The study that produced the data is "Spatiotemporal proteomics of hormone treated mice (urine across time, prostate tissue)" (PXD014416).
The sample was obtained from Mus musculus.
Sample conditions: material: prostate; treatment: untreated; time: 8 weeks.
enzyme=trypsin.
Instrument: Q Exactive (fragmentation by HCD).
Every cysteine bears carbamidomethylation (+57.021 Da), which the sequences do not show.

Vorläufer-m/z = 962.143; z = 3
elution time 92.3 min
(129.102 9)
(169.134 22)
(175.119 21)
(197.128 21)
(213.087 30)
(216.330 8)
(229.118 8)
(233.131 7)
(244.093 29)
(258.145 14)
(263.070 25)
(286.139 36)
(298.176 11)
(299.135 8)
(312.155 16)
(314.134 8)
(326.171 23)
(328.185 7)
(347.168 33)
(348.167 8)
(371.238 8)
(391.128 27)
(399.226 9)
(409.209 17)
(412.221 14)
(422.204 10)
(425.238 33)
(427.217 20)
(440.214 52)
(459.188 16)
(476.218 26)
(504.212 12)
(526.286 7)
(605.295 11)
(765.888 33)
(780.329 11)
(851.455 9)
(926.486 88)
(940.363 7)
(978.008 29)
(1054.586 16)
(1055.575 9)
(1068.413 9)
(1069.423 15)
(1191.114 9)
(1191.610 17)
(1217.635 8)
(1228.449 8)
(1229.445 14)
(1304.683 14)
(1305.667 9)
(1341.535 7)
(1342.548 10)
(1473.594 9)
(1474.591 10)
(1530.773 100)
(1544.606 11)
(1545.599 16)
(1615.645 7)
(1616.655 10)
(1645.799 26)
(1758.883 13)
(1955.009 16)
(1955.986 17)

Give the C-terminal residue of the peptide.
R (arginine).

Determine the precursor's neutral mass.
From (m/z − 1.00728) × 3 we get 2883.407 Da.

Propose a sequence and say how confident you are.
GADM(ox)LPDLTPVIDPESYKPSGGWAPVR (confidence 99%)

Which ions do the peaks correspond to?
175.119: y1, 371.238: y3, 926.486: y9, 1054.586: y10, 1217.635: y11, 1304.683: y12, 1530.773: y14, 765.888: y14++, 1645.799: y15, 1758.883: y16, 1955.009: y18, 978.008: y18++, 1191.114: y22++, 244.093: b3, 391.128: b4, 504.212: b5, 440.214: b5-CH4SO, 476.218: a5, 298.176: TPV internal, 299.135: PSGG internal, 314.134: PES internal, 326.171: LPD internal, 328.185: VID internal, 425.238: PVID internal, 427.217: PDLT internal, 605.295: PESYK internal, 1191.610: y22++ 13C
Probably co-isolated: DGLLDVMVGDNHAAMLCGACGNFDGDR/3 at m/z 960.74, with 286.139: b3, 347.168: y3, 399.226: b4, 780.329: y7, 940.363: y8, 1068.413: y10, 1228.449: y11, 1341.535: y12